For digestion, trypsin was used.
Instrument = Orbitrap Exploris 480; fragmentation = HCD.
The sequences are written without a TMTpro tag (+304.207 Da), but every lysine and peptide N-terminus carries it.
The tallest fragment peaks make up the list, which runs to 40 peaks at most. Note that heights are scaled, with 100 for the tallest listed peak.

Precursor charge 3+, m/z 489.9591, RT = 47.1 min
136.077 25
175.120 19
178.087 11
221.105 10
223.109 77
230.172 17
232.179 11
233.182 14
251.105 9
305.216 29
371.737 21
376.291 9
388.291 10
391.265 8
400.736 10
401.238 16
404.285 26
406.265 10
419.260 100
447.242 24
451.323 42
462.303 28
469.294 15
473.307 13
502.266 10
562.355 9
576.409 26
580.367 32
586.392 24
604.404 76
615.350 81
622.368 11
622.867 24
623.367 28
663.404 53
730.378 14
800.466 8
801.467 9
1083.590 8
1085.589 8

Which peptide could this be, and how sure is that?
* VSLHM(ox)EK	high

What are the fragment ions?
604.404 b3
663.404 y3-CH4SO
451.323 y1
580.367 y2
305.216 tag ion
576.409 a3
404.285 b1
586.392 b3-H2O
473.307 b2-H2O
376.291 a1
562.355 y2-H2O